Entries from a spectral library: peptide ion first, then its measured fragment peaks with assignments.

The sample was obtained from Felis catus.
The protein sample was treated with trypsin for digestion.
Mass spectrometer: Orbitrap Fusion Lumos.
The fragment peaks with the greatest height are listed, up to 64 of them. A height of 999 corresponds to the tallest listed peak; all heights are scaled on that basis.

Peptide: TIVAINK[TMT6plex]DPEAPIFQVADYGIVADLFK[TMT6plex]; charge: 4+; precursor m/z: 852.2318
[
mz[101.071]=44 immonium Q
mz[120.081]=144 immonium F
mz[132.551]=42
mz[136.076]=270 immonium Y
mz[143.118]=47 int(VA-CO)
mz[157.080]=45
mz[170.018]=46
mz[171.112]=65 int(VA)
mz[183.113]=51
mz[183.149]=52 int(PI-CO)
mz[185.164]=54
mz[187.144]=292 a2
mz[192.059]=47
mz[211.144]=174 int(PI)
mz[215.139]=340 b2
mz[227.103]=66 int(PE)
mz[230.170]=190 whole tag
mz[246.351]=56
mz[265.456]=52
mz[276.134]=133 int(FQ)
mz[276.227]=52
mz[286.140]=109 int(VAD)
mz[298.139]=65 int(PEA)
mz[313.244]=80
mz[314.208]=132 b3
mz[317.453]=57
mz[376.276]=625 y1
mz[385.244]=117 b4
mz[465.267]=67
mz[465.306]=59
mz[486.272]=177 int(PIFQ)
mz[516.622]=61
mz[523.344]=999 y2
mz[636.429]=404 y3
mz[656.378]=72 int(PIFQVA)
mz[689.401]=68
mz[691.397]=85 b11²⁺
mz[699.422]=98
mz[751.456]=498 y4
mz[771.397]=122
mz[771.465]=92
mz[796.464]=99 b13²⁺
mz[800.944]=113
mz[822.491]=618 y5
mz[826.966]=71 y26⁴⁺
mz[870.523]=153
mz[884.464]=97
mz[921.559]=308 y6
mz[959.520]=65
mz[969.628]=172 b7
mz[984.472]=68
mz[1023.539]=187
mz[1030.573]=77
mz[1068.553]=66
mz[1084.654]=347 b8
mz[1085.632]=80
mz[1094.606]=81
mz[1167.653]=103
mz[1310.749]=90 b10
mz[1369.746]=68 y10
mz[1381.788]=274 b11
mz[1486.978]=66
mz[1903.721]=67
mz[1977.857]=73
]
Confidence: 0.99

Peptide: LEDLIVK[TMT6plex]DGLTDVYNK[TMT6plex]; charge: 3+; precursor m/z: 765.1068
[
mz[110.071]=197
mz[120.080]=174
mz[136.075]=164 immonium Y
mz[175.118]=115
mz[176.159]=82
mz[178.240]=132
mz[201.123]=86 int(DL-CO)
mz[213.159]=82 int(IV)
mz[215.138]=173 a2
mz[225.097]=106
mz[229.117]=92 int(DL)
mz[230.170]=895 whole tag
mz[243.133]=250 b2
mz[330.270]=94
mz[342.201]=107 int(DLI)
mz[358.160]=745 b3
mz[376.275]=475 y1
mz[433.298]=112
mz[443.248]=122 a4
mz[457.332]=83 int(VK[TMT6plex])
mz[459.276]=119
mz[469.314]=400
mz[471.244]=238 b4
mz[473.294]=86 y2-NH3
mz[473.327]=181
mz[490.317]=455 y2
mz[526.828]=183
mz[572.359]=135 int(VK[TMT6plex]D)
mz[652.389]=86
mz[653.380]=623 y3
mz[663.861]=87
mz[676.375]=88
mz[730.936]=79
mz[740.944]=108
mz[741.448]=113
mz[742.463]=160
mz[745.448]=113
mz[752.449]=296 y4
mz[760.691]=108
mz[760.936]=84
mz[789.439]=240
mz[805.956]=311 y10²⁺
mz[846.487]=84 y11-H2O²⁺
mz[850.421]=97
mz[855.493]=373 y11²⁺
mz[859.466]=162
mz[867.473]=286 y5
mz[875.819]=103
mz[912.035]=242 y12²⁺
mz[943.527]=175
mz[957.516]=105
mz[958.535]=364
mz[961.206]=165
mz[967.209]=999
mz[968.521]=266 y6
mz[1003.548]=101
mz[1026.093]=130 y14²⁺
mz[1043.483]=87
mz[1060.568]=135
mz[1071.619]=91
mz[1138.631]=144 y8
mz[1335.751]=77
mz[1371.238]=216
mz[1372.605]=116
]
Confidence: 0.99

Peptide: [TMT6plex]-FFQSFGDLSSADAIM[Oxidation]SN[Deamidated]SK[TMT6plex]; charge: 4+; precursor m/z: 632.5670
[
mz[102.055]=49
mz[110.071]=65
mz[120.081]=864 immonium F
mz[138.589]=53
mz[159.076]=68 int(SA)
mz[161.268]=57
mz[162.131]=49
mz[172.116]=49
mz[178.239]=173
mz[180.102]=70
mz[185.003]=55
mz[186.886]=52
mz[189.114]=52
mz[201.123]=90 int(LS)
mz[207.113]=67
mz[210.949]=56
mz[212.272]=66
mz[219.354]=63
mz[228.098]=73
mz[230.170]=226 whole tag
mz[238.594]=62
mz[258.108]=108 int(ADA)
mz[274.104]=91 int(SAD)
mz[287.094]=60
mz[320.124]=165 int(FGD)
mz[326.686]=69
mz[330.708]=75
mz[343.124]=73
mz[345.141]=150 int(SADA)
mz[360.698]=62
mz[361.135]=85 int(SSAD)
mz[361.197]=299
mz[376.276]=398 y1
mz[377.239]=328 b1
mz[397.698]=80 y5-H2O²⁺
mz[406.704]=79 y5²⁺
mz[414.162]=84
mz[432.174]=96
mz[434.729]=72
mz[463.308]=750 y2
mz[524.307]=392 b2
mz[541.334]=146
mz[578.336]=257 y3
mz[624.372]=79 a3
mz[647.357]=133 y4-H2O
mz[652.366]=576 b3
mz[664.382]=180
mz[665.368]=726 y4
mz[711.404]=93 a4
mz[721.388]=464 b4-H2O
mz[739.397]=563 b4
mz[747.420]=130
mz[748.405]=290 y5-CH4SO
mz[811.411]=88
mz[812.405]=333 y5
mz[858.474]=92 a5
mz[861.490]=136 y6-CH4SO
mz[886.464]=162 b5
mz[925.486]=99 y6
mz[943.481]=124 b6
mz[1058.514]=999 b7
mz[1482.915]=61
mz[1725.493]=77
mz[1985.689]=71
]
Confidence: 0.99

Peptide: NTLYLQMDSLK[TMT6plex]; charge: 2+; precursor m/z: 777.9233
[
mz[101.071]=72 immonium Q
mz[110.071]=91
mz[120.081]=60
mz[136.075]=235 immonium Y
mz[142.132]=38
mz[143.509]=33
mz[171.076]=31
mz[172.071]=38
mz[178.239]=52
mz[187.144]=53 int(TL-CO)
mz[188.103]=135 a2
mz[195.632]=35
mz[197.128]=46 int(TL-H2O)
mz[198.087]=329 b2-H2O
mz[199.071]=55 b2-NH3
mz[215.139]=37 int(TL)
mz[216.098]=665 b2
mz[230.170]=370 whole tag
mz[242.150]=79 int(LQ)
mz[249.160]=253 int(LY-CO)
mz[263.047]=35
mz[263.066]=36
mz[267.145]=53
mz[277.155]=163 int(LY)
mz[283.175]=107
mz[284.160]=42
mz[285.155]=64
mz[300.123]=37
mz[301.187]=232 a3
mz[311.171]=374 b3-H2O
mz[312.156]=72 b3-NH3
mz[320.205]=47
mz[329.182]=500 b3
mz[360.190]=65
mz[375.272]=50
mz[376.276]=849 y1
mz[405.214]=44 int(YLQ)
mz[436.756]=95
mz[466.759]=50 y6-H2O²⁺
mz[473.280]=45
mz[474.234]=79 b4-H2O
mz[489.361]=291 y2
mz[492.246]=215 b4
mz[537.314]=46
mz[542.302]=56
mz[542.351]=148
mz[563.082]=47
mz[576.392]=999 y3
mz[619.512]=46
mz[691.419]=652 y4
mz[701.403]=70
mz[745.930]=104
mz[822.459]=988 y5
mz[872.503]=180
mz[932.508]=161 y6-H2O
mz[933.491]=355 y6-NH3
mz[950.517]=866 y6
mz[1028.557]=55
mz[1045.582]=51 y7-H2O
mz[1063.601]=721 y7
mz[1072.560]=43
mz[1209.626]=58
mz[1226.663]=438 y8
mz[1339.750]=48 y9
]
Confidence: 0.99